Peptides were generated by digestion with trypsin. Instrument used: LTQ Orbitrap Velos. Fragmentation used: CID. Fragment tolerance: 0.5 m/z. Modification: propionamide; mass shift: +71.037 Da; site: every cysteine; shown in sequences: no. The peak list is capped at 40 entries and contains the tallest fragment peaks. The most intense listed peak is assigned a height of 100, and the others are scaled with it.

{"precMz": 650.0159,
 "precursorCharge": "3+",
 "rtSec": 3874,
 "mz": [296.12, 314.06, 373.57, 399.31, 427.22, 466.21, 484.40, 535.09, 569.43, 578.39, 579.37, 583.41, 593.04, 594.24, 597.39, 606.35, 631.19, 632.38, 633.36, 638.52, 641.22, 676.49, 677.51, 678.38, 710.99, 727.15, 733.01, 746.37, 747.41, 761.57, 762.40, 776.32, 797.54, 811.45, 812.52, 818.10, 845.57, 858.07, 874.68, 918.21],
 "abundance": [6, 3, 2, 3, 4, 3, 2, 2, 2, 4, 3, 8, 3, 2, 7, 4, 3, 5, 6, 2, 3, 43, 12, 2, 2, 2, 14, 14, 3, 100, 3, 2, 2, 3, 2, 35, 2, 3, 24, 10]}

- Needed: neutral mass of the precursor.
  Multiplying (m/z − 1.00728) by 3 gives a neutral mass of 1947.026 Da.

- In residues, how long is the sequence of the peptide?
  Length: 17 residues.

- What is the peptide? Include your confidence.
  1. ISLLGIPVM[Oxidation]YVPSYSHR (prob. 99%)

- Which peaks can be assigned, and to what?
  761.57,y13^2
676.49,y11^2
818.10,y14^2
874.68,y15^2
733.01,y12^2
746.37,y6
918.21,y16^2
597.39,b6
296.12,b3-H2O
578.39,y9^2
427.22,b4
747.41,y6 isotope
314.06,b3
466.21,b5-H2O

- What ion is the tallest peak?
  You are looking at y13^2 at m/z 761.57, which corresponds to the last 13 residues (GIPVMYVPSYSHR), charge 2+.

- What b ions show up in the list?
  b3, b4 and b6.

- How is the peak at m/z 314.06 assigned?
  The identity of the m/z 314.06 peak is b3: the first 3 residues (ISL), charge 1+.